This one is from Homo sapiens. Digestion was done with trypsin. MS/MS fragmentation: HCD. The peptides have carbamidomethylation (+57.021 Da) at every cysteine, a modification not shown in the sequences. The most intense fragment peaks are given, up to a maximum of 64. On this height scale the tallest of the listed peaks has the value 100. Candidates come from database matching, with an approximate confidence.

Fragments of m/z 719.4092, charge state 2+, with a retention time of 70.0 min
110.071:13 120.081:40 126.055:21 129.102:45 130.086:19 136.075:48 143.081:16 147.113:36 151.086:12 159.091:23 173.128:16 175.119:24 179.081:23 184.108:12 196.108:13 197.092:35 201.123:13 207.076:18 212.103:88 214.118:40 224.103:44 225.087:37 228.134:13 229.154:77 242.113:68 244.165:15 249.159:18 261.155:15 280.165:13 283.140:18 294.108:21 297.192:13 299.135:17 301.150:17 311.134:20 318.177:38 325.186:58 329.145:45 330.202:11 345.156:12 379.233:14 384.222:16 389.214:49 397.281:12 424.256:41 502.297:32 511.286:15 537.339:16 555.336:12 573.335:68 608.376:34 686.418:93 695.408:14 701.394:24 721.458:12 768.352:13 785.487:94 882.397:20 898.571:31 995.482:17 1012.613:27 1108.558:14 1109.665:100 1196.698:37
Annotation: y1 +K = 147.11, y2 +N = 261.16, y3 +G = 318.18, y4 +A = 389.21, y5 +L = 502.30, y6 +A = 573.34, y7 +I = 686.42, y8 +V = 785.49, y9 +I = 898.57, y10 +N = 1012.61, y11 +P = 1109.67, y11++ = 555.34, y12 +S = 1196.70, b2 +[Acetyl]-QA = 242.11, b3 +S = 329.15, y1-H2O = 129.10, y1-NH3 = 130.09, b2-H2O = 224.10, b2-NH3 = 225.09, b3-H2O = 311.13, a1 = 143.08, a2 = 214.12, a3 = 301.15, internal-PN-CO = 184.11, internal-PN = 212.10, internal-NI = 228.13, internal-SPN = 299.14, internal-PNI = 325.19, internal-IVIA = 397.28, internal-PNIV = 424.26, internal-PNIVI = 537.34, internal-PNIVIA = 608.38
Peptide call: [Acetyl]-QASPNIVIALAGNK 0.99
Mods: acetylation on the N-terminus | Theoretical neutral mass: 1436.7987 Da | Source protein: Ras-related protein Rab-5C (RAB5C, P51148) | Position in protein: 122-135 | Protein's organism: Homo sapiens